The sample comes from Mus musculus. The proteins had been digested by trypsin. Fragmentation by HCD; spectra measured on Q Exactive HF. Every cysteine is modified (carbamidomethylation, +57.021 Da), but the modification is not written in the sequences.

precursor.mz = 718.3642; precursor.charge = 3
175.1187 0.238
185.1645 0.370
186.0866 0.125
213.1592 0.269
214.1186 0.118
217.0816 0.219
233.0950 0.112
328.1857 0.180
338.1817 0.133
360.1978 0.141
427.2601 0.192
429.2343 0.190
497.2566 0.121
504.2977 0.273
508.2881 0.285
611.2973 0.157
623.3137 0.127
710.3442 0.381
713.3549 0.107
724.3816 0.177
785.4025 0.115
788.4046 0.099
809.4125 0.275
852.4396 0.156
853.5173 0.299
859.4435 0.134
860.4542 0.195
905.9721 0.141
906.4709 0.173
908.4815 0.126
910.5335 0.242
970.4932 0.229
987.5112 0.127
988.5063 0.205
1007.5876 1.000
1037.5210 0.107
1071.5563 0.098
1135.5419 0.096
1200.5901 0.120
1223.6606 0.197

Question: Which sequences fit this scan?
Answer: GGVELQSGPKYEVVSDGLYR (very high, 99%)

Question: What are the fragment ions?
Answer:
ion	m/z
y1	175.1187
b3	214.1186
y2	338.1817
y4	508.2881
y5	623.3137
y6	710.3442
y14²⁺	785.4025
y7	809.4125
y16²⁺	905.9721
y16²⁺ isotope	906.4709
y8	908.4815
y17²⁺	970.4932
y9	1037.5210
y10	1200.5901
Further peaks fit a co-eluting peptide: VLDTPGPPVNVTVK [z=2] - b2 213.1592, b3 328.1857, b4 429.2343, y8 853.5173, y9 910.5335, y10 1007.5876, y12 1223.6606